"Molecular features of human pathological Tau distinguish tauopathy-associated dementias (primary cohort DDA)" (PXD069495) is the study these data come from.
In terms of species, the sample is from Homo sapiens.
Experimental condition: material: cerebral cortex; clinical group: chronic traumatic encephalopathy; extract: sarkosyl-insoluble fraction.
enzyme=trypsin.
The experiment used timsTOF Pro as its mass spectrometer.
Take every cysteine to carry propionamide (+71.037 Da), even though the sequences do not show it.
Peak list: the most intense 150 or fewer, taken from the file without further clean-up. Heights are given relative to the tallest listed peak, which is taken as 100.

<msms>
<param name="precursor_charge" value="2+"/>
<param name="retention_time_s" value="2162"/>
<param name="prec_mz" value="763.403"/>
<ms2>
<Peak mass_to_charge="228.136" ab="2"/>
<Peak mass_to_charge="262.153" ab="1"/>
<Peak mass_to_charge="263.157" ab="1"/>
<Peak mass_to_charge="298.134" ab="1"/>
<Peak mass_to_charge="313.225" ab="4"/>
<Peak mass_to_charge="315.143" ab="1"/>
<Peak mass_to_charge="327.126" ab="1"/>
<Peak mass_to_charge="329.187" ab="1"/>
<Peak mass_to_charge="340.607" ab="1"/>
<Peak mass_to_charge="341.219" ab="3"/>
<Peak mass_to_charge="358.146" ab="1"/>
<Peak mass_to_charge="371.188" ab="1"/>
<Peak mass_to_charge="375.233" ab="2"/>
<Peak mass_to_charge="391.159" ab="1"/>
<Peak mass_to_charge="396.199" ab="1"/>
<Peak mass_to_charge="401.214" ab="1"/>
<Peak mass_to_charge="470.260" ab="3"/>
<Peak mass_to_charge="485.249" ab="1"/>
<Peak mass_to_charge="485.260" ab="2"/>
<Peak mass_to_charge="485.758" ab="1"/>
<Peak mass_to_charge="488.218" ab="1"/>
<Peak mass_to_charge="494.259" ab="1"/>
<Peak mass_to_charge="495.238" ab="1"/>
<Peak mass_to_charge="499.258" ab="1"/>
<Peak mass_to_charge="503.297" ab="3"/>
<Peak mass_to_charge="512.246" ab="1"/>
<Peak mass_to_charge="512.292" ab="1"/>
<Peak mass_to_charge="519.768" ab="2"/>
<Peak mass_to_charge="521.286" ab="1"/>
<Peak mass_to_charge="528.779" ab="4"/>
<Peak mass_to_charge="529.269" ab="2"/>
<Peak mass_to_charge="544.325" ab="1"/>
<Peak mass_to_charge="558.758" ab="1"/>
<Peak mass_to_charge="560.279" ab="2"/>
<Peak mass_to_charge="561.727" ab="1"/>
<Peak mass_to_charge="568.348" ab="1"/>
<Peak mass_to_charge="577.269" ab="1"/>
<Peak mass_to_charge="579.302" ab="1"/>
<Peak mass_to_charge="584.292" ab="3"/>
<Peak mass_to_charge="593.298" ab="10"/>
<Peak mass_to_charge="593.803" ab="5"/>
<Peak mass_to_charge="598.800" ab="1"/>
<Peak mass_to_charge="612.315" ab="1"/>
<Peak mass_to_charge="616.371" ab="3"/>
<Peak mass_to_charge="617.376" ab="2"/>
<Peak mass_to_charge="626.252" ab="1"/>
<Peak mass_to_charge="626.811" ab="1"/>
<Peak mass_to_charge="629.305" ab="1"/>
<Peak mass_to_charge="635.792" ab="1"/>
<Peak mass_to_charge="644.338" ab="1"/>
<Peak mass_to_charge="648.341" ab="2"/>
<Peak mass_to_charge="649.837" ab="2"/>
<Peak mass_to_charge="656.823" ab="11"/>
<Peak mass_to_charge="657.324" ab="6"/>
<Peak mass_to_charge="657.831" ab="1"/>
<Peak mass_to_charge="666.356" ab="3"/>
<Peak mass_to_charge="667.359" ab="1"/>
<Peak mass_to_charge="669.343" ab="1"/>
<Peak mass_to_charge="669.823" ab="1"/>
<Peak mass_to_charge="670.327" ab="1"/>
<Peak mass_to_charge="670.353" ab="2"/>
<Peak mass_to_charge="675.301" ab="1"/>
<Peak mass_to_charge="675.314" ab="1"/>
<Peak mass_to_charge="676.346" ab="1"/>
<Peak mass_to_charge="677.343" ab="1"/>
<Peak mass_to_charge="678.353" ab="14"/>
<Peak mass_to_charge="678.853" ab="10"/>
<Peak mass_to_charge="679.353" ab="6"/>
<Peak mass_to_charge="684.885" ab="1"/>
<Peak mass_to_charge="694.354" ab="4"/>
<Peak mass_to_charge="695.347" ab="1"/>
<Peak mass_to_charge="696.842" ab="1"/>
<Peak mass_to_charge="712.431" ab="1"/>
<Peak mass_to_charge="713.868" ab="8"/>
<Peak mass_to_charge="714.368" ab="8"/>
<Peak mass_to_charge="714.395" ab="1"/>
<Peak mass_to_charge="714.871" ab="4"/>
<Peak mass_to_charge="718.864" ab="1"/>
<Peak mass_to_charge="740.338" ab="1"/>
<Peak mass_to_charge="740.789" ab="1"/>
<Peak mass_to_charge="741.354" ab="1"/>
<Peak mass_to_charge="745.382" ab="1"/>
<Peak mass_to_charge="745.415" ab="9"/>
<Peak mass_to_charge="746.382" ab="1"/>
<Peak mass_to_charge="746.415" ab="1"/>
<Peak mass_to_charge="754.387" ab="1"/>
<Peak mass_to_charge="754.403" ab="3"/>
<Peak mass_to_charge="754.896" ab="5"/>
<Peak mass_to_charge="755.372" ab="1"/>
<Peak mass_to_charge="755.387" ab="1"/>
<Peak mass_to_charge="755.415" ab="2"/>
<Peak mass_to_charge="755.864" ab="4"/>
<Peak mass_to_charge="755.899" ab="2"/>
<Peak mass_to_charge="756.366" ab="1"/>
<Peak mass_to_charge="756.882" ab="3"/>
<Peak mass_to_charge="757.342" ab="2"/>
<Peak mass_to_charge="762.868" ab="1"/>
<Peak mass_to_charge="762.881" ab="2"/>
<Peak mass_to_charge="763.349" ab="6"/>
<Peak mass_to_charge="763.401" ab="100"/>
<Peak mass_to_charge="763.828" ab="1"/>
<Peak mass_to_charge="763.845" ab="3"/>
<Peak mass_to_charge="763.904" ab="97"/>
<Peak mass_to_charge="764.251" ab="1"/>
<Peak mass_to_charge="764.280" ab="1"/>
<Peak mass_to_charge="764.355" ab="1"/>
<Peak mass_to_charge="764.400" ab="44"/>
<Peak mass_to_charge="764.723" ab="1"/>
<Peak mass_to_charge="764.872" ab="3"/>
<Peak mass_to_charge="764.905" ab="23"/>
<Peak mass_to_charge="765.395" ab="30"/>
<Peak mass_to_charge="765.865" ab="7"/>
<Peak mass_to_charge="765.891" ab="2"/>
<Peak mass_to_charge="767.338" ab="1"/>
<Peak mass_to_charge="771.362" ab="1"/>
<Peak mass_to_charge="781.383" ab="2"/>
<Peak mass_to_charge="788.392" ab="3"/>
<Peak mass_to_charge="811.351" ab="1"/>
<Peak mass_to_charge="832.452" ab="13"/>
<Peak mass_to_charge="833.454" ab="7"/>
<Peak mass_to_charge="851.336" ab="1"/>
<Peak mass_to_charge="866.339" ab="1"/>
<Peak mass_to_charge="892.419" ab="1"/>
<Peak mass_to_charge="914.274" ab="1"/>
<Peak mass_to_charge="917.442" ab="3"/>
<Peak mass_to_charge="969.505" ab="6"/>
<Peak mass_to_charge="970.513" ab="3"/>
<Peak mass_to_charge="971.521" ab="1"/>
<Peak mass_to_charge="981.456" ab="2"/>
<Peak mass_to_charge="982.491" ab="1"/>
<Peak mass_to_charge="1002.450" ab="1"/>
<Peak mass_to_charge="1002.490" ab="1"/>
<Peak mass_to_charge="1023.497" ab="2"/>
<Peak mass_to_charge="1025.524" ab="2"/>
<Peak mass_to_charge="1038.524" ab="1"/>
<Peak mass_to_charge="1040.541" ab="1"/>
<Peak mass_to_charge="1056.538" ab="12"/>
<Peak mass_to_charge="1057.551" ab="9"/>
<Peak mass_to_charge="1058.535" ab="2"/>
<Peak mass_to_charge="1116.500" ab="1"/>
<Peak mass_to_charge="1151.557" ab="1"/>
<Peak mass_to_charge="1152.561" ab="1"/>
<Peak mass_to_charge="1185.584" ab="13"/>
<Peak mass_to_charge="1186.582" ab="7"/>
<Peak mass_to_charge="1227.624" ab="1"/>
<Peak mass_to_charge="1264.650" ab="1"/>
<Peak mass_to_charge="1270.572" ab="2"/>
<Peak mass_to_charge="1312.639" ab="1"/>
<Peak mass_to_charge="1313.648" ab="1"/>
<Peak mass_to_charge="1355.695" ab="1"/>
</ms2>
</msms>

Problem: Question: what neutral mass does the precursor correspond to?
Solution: Mass (neutral) 1524.791 Da, computed as (m/z − 1.00728) × 2.

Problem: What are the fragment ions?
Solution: 262.15 [y_2], 375.23 [y_3], 503.30 [y_4], 616.37 [y_5], 745.42 [y_6], 832.45 [y_7], 969.51 [y_8], 485.26 [y_8++], 1056.54 [y_9], 528.78 [y_9++], 1185.58 [y_10], 593.30 [y_10++], 649.84 [y_11++], 1355.70 [y_12], 678.35 [y_12++], 713.87 [y_13++], 228.14 [b_3], 341.22 [b_4], 470.26 [b_5], 694.35 [b_7], 781.38 [b_8], 1023.50 [b_10], 1151.56 [b_11], 1264.65 [b_12], 676.35 [b_13++], 1038.52 [y_9-H2O], 519.77 [y_9-H2O++], 584.29 [y_10-H2O++], 669.34 [y_12-H2O++], 669.82 [y_12-NH3++], 892.42 [b_9-H2O], 313.23 [a_4], 666.36 [a_7], 754.40 [p-H2O++], 754.90 [p-NH3++], 763.40 [p++], 485.76 [y_8++ M+1], 593.80 [y_10++ M+1], 617.38 [y_5 M+1], 667.36 [a_7 M+1], 670.33 [y_12-NH3++ M+1], 678.85 [y_12++ M+1], 679.35 [y_12++ M+2], 714.37 [y_13++ M+1], 714.87 [y_13++ M+2], 746.42 [y_6 M+1], 763.90 [p++ M+1], 833.45 [y_7 M+1], 970.51 [y_8 M+1], 971.52 [y_8 M+2], 1152.56 [b_11 M+1], 1186.58 [y_10 M+1]

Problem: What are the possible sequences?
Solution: VAGIESHSELQISR
Confidence: secure, 99%